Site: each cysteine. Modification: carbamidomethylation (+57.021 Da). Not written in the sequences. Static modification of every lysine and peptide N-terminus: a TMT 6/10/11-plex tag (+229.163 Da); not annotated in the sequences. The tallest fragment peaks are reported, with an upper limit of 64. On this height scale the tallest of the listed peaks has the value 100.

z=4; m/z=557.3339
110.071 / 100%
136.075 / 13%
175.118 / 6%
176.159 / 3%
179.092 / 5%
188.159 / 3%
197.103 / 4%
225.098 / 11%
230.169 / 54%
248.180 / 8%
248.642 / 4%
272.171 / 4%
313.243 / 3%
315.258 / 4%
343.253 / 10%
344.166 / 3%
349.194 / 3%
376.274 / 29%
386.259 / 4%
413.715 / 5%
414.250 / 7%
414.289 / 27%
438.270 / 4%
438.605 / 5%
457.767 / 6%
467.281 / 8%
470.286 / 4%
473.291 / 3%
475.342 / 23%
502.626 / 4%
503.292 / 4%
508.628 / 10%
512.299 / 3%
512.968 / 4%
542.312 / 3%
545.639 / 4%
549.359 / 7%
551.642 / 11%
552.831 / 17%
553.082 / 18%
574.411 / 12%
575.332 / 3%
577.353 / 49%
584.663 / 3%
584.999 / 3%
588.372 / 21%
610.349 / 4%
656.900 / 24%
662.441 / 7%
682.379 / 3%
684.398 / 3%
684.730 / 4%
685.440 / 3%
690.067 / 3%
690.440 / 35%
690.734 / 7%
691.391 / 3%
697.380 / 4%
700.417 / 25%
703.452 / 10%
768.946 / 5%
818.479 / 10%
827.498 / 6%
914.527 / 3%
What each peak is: {"110.071": "imm(H)", "136.075": "imm(Y)", "197.103": "HS-CO internal", "225.098": "HS internal", "230.169": "intact tag", "315.258": "a1", "343.253": "b1", "376.274": "y1", "414.250": "b5^2+", "414.289": "b2", "438.270": "y7^3+", "438.605": "y7^3+ 13C", "457.767": "b6^2+", "467.281": "y8^3+", "470.286": "b8^3+", "473.291": "KD internal", "475.342": "y2", "508.628": "b9^3+", "512.968": "y9^3+", "549.359": "a3", "551.642": "b10^3+", "552.831": "parent-H2O^4+", "553.082": "parent-NH3^4+", "574.411": "y3", "577.353": "b3", "584.663": "b11^3+", "584.999": "b11^3+ 13C", "588.372": "y6^2+", "610.349": "HKD internal", "656.900": "y7^2+", "662.441": "a4", "685.440": "y4-H2O", "690.440": "b4", "697.380": "SHKD internal", "700.417": "y8^2+", "703.452": "y4", "768.946": "y9^2+", "818.479": "y5", "827.498": "b5", "914.527": "b6"}
Ranking:
#1 LAYLHSHKDEVVK (almost certain)
Modified residues: only the fixed ones
Formula: C94[13C]12H171N22[15N]3O26
Backbone bonds with an ion: 12 of 12
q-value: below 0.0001
Order not shown by the fragments: none

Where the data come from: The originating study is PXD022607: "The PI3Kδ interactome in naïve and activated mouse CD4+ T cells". The sample was obtained from Mus musculus. Conditions of this sample: material: CD4+ T cell blasts; extract: streptavidin affinity purification; mixed: p110δ-AviTag vs control pull-down, unstimulated vs TCR-stimulated. The protease used was trypsin. Peptides were fragmented with HCD and the spectra were recorded on Q Exactive Plus.